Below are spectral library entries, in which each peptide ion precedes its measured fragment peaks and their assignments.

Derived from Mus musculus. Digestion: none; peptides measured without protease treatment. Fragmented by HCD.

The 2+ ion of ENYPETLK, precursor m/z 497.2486
102.056 17 a1
110.072 12
116.071 22
120.081 22
124.040 16
126.055 13
129.103 48 y1-H2O
130.050 22
130.087 9 y1-NH3
132.102 14
136.062 12
136.076 75 Y immonium
141.066 62
143.118 12
145.061 19
147.077 12
147.113 15 y1
155.082 9
156.077 10
157.061 12
159.077 100
162.022 21
175.072 12
175.119 35
177.033 11
179.049 74
181.061 8
183.150 15
184.074 16
184.170 20
187.072 71
189.124 14
199.072 11
201.124 8
203.067 16
211.144 14
213.124 18
217.082 7
226.083 16 b2-H2O
227.103 8
233.059 19
244.093 13 b2
269.125 8
274.104 8
288.203 23
294.174 10 y5 2+
308.091 54
328.195 18
344.125 8
346.198 28
361.245 10 y3
383.230 16
398.182 9
401.288 13
488.320 38
490.288 9 y4
587.341 43 y5
594.337 8
603.347 38
691.390 8
718.374 19
750.404 8 y6
791.432 8
805.406 73
Est. probability: 99%